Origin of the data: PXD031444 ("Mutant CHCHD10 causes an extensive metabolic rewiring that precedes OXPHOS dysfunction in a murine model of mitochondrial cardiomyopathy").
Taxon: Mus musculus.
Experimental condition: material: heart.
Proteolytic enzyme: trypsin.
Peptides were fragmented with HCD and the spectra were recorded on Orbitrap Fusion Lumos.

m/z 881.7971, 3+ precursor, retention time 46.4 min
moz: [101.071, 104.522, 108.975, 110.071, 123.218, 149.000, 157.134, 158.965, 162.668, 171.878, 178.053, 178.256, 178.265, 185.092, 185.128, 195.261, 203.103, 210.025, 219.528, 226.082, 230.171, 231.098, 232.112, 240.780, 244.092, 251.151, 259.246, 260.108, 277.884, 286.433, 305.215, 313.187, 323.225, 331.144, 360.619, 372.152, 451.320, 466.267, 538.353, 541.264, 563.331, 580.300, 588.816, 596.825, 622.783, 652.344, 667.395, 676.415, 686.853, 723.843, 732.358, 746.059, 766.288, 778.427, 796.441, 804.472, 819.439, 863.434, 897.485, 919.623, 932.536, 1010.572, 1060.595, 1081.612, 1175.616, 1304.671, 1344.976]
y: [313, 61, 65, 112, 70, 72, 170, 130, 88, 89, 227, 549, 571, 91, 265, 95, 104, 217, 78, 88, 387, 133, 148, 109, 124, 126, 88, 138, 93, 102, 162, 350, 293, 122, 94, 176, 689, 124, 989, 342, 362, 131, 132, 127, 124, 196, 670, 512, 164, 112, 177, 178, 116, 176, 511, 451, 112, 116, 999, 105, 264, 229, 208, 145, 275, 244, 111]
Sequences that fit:
1. LAQIHIQQQDQC[Carbamidomethyl]VAITEESK[TMTpro] - very high, 99%
Molecular formula: C106[13C]7H188N30[15N]2O38S
Mass error: +1.4 ppm
Neutral mass: 2642.369 Da
Matched peaks:
mz,ion
101.071,immonium Q
110.071,immonium H
157.134,a2
185.128,b2
203.103,int. TE-CO
231.098,int. TE
232.112,int. C[Carbamidomethyl]V-CO
244.092,int. QD
251.151,int. IH
260.108,int. C[Carbamidomethyl]V
305.215,cleaved tag
313.187,b3
331.144,int. C[Carbamidomethyl]VA
372.152,int. QQD
451.320,y1
538.353,y2
563.331,b5
652.344,b11^2
667.395,y3
676.415,b6
723.843,b12-NH3^2
732.358,b12^2
778.427,y4-H2O
796.441,y4
804.472,b7
897.485,y5
932.536,b8
1010.572,y6
1060.595,b9
1081.612,y7
1175.616,b10